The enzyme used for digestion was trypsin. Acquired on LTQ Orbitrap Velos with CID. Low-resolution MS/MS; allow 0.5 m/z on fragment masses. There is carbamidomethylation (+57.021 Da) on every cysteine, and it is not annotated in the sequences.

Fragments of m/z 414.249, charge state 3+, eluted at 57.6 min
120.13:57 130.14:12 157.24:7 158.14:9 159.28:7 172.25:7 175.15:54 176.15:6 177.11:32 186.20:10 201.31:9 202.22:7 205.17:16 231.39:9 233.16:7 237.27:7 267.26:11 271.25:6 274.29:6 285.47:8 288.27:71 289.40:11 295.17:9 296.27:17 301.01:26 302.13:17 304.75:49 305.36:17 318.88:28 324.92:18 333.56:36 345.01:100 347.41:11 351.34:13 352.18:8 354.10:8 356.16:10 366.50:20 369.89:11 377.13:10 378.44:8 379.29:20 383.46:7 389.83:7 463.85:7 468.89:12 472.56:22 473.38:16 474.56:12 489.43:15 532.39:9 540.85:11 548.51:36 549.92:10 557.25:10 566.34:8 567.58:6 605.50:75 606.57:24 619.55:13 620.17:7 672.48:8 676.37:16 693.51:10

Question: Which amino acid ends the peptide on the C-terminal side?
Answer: That is arginine (R).

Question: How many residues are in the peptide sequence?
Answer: Residue count: 10.

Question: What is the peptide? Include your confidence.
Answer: KRGFFGFLLR, confident, 99%

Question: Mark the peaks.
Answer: imm F (120.13) | y1-H2O (157.24) | y1 (175.15) | y3(2+) (201.31) | b2-H2O (267.26) | y2-NH3 (271.25) | y2 (288.27) | b5(2+) or b8(3+) (318.88) | b6(2+) (347.41) | y6(2+) (377.13) | y3-H2O (383.46) | b4 (489.43) | y4 (548.51) | y9(2+) (557.25) | y5 (605.50) | y5 13C (606.57) | b6 (693.51)